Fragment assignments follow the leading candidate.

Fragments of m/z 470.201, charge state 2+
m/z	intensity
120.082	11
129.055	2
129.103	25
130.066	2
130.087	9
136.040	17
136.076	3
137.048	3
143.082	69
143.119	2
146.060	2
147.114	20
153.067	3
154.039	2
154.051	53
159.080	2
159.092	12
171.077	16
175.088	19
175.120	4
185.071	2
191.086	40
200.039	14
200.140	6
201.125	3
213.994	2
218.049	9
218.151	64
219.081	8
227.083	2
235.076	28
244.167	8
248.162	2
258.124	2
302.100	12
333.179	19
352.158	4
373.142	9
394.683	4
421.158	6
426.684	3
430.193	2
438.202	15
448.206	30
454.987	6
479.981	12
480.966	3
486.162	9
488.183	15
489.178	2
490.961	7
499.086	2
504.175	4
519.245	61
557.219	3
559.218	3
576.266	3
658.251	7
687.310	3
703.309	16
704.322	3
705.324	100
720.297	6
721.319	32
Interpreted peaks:
147.114: y1
218.151: y2
333.179: y3
448.206: y4
519.245: y5
705.324: y6
426.684: y7^2
235.076: b2
421.158: b3
129.103: y1-18
130.087: y1-17
200.140: y2-18
201.125: y2-17
430.193: y4-18
687.310: y6-18
394.683: y7-64^2
171.077: b2-64
658.251: b6-64
438.202: p-64^2
258.124: internal-WA
302.100: internal-ADD
488.183: internal-WADD
159.092: imm W
Match: SM[Oxidation]WADDAK, 0.99
Modifications: oxidation on M2
Molecular formula: C39H58N10O15S
Source protein: DNA polymerase eta (POLH, Q9Y253)
Taxon: Homo sapiens
Order not fixed by the main ion series: none

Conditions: Derived from Homo sapiens. The proteins were cleaved with trypsin. Method used for fragmentation: HCD.